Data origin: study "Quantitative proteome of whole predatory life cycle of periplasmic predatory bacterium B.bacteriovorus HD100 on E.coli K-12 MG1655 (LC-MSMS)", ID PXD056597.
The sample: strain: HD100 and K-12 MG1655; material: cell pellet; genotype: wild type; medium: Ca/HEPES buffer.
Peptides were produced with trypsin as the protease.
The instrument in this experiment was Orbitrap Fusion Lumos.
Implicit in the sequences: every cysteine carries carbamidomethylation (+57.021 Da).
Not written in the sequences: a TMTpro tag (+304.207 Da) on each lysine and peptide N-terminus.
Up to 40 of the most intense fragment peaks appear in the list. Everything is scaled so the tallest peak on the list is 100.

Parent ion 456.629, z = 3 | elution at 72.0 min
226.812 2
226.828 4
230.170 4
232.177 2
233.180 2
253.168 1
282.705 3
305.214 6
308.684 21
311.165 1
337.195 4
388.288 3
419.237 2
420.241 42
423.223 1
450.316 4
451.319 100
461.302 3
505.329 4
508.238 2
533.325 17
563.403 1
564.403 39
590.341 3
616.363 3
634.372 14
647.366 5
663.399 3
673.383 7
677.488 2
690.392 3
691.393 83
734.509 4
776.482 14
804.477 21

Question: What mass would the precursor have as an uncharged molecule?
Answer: It is 1366.865 Da, since (m/z − 1.00728) × 3 gives that value.

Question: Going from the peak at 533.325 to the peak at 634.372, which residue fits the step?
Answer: They sit 101.047 apart, and that matches threonine (T) (residue mass 101.048).

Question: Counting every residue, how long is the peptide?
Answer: Number of residues: 7.

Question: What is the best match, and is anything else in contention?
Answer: DITGLIK (99%)

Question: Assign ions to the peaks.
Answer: {"282.71": "y2^2", "305.21": "cleaved tag", "420.24": "b1", "451.32": "y1", "505.33": "a2", "533.33": "b2", "564.40": "y2", "616.36": "b3-H2O", "634.37": "b3", "663.40": "a4", "673.38": "b4-H2O", "677.49": "y3", "691.39": "b4", "734.51": "y4", "776.48": "a5", "804.48": "b5"}

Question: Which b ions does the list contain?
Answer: b1, b2, b3, b4 and b5.

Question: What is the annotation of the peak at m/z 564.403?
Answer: m/z 564.403 represents y2, namely the last 2 residues (IK), charge 1+.